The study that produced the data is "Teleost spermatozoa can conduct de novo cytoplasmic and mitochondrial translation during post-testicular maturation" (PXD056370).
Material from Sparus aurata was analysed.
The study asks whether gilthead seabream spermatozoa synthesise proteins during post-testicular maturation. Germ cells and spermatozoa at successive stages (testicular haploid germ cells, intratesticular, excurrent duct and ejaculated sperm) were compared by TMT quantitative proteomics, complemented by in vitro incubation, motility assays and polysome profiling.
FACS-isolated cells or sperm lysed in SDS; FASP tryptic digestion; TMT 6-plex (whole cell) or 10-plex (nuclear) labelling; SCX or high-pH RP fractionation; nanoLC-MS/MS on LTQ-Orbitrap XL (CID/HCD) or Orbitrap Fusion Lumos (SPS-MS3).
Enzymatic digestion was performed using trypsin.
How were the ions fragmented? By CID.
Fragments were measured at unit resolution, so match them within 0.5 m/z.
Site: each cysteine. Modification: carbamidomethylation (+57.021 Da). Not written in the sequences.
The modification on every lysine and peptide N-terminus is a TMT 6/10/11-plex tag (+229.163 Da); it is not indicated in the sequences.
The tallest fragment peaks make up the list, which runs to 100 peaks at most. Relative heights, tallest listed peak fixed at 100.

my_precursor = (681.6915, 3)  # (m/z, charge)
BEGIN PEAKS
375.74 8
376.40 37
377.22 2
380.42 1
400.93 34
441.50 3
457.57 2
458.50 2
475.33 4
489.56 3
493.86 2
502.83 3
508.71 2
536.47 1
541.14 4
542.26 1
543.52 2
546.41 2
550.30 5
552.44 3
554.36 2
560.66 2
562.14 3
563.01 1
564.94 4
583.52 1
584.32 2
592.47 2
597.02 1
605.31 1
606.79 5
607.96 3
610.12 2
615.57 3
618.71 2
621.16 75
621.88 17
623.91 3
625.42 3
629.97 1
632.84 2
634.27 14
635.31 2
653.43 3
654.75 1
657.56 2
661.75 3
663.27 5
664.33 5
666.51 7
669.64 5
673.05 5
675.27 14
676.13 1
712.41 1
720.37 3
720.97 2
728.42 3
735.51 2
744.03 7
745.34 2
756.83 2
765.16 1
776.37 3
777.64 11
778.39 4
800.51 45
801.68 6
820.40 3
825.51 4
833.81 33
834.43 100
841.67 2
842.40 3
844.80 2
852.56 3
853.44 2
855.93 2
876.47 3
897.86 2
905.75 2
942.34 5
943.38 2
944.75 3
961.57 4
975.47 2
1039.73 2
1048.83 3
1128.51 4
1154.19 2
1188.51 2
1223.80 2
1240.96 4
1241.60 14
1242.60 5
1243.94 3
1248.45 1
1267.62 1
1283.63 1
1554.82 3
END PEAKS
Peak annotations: 376.40 is y1; 377.22 is y1 iso1; 502.83 is y7(2+); 546.41 is y3; 584.32 is y8(2+); 634.27 is b9(2+) or y9(2+); 776.37 is y5; 777.64 is b5 or b12(2+); 834.43 is b13(2+); 876.47 is b6; 1554.82 is b12
Proposed sequence: AVFDDVYDIDDGLK (prob. 0.90)
PTMs: only the fixed ones
Elemental formula: C87[13C]8H145N17[15N]2O30
Monoisotopic mass: 2042.0614 Da
Precursor error: -4.3 ppm
Share of listed intensity explained: 28%
Taxon: Sparus aurata
Stretches of unproven order: A1-V6, D8-I9